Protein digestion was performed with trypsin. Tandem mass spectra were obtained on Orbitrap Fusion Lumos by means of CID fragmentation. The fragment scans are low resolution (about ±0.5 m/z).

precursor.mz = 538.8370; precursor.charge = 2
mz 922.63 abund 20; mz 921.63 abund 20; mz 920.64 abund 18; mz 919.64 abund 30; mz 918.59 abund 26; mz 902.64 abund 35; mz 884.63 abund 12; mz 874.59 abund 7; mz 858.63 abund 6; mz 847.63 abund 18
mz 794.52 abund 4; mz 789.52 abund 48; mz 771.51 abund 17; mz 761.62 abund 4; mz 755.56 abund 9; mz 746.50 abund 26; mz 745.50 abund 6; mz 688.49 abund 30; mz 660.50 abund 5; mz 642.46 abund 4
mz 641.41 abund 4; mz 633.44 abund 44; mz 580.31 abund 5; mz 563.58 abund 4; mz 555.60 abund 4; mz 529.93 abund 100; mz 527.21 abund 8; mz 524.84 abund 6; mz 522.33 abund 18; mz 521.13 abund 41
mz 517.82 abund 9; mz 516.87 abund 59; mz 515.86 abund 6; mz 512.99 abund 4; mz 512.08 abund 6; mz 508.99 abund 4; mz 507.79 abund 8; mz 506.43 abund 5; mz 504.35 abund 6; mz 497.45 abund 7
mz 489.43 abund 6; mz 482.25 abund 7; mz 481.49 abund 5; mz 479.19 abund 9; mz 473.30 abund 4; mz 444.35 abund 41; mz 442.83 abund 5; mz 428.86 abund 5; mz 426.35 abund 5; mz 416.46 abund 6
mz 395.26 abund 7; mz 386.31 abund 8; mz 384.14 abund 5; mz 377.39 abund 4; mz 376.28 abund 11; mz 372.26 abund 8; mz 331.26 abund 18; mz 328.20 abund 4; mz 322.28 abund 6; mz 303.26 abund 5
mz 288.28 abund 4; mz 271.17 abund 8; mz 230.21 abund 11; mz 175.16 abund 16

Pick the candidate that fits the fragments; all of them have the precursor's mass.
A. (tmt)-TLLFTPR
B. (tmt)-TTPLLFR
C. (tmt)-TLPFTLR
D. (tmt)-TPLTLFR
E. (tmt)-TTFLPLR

C; (tmt)-TLPFTLR. Compare the matched b and y ions: 6 for A, 7 for B, 9 for C, 7 for D and 6 for E.

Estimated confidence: 95%
Fragment ions: y1 (175.16); y2-NH3 (271.17); y2 (288.28); a1 (303.26); b1 (331.26); y3-NH3 (372.26); a2 (416.46); b2-H2O (426.35); b2 (444.35); p-H2O 2+ (529.93); y5 (633.44); a4 (660.50); b4 (688.49); y6 (746.50); b5-H2O (771.51); b5 (789.52); a6 (874.59); b6-H2O (884.63); b6 (902.64)